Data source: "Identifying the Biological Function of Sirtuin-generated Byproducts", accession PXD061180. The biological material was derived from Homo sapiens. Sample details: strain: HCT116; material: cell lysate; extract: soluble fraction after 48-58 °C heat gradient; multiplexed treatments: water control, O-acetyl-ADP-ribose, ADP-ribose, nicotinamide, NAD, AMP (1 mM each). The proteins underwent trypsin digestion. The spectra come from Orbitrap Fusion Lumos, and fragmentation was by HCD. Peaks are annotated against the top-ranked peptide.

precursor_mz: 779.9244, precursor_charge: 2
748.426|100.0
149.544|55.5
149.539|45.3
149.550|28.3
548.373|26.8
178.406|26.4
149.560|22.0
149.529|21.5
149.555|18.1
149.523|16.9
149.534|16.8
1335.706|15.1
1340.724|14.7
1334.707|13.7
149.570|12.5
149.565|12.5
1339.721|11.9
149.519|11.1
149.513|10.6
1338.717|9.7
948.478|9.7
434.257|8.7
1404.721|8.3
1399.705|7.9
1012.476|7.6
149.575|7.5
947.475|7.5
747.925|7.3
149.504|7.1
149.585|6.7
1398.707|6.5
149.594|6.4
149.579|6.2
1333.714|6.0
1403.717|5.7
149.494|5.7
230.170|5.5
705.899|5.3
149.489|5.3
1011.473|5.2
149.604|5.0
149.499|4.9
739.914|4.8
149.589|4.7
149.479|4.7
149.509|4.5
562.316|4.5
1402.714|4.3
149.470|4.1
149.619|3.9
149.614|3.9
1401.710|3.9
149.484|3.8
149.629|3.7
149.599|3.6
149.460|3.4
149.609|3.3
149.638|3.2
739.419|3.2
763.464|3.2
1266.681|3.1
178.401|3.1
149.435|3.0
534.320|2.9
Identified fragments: 548.373 = y2, 763.464 = y4, 434.257 = b1, 562.316 = b2, 1011.473 = b6, 947.475 = b6-CH4SO, 534.320 = a2, 747.925 = precursor-CH4SO 2+
Ranking:
#1 [TMTpro]-EQM[Oxidation]SSQPK[TMTpro] 0.90
Modifications: a TMTpro tag on the N-terminus, oxidation on M3 and a TMTpro tag on K8 | Chemical formula: C53[13C]14H113N13[15N]4O22S | Calculated mass: 1557.8318 Da | Mass error: +1.6 ppm | Matched intensity: 9% | Bonds covered: 4 of 7 | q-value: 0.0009 | Protein match: Anamorsin (CIAPIN1, Q6FI81) | Position in protein: 264-271 | Order taken from the database: M3-S4, S5-Q6, P7-K8